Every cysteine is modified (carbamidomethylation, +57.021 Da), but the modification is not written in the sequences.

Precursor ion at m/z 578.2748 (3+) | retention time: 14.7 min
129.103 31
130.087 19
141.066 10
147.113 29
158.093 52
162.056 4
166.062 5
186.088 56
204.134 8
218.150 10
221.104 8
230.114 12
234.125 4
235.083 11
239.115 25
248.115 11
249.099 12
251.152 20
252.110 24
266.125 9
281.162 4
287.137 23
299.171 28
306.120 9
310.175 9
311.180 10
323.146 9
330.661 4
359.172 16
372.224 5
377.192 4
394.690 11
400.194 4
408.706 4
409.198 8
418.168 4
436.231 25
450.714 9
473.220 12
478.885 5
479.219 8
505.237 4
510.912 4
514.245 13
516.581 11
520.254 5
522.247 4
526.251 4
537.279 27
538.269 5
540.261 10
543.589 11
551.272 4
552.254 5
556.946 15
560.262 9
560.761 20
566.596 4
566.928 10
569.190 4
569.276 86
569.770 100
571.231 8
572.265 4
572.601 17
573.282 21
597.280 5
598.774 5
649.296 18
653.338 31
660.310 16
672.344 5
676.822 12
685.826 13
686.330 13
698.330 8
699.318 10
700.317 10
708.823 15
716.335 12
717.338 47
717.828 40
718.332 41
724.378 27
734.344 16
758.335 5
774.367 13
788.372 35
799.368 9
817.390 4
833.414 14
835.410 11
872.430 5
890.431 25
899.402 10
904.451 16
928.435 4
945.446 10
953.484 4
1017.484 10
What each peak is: none made
Possible identities: no reliable match
Observed mass: 1731.803 Da

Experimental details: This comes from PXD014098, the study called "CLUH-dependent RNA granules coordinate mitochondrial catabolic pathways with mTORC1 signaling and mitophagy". The sample analysed here came from Mus musculus. Conditions of this sample: material: primary hepatocytes; genotype: liver-specific Cluh knockout. The sample was digested using trypsin. Instrument: Q Exactive; fragmentation: HCD.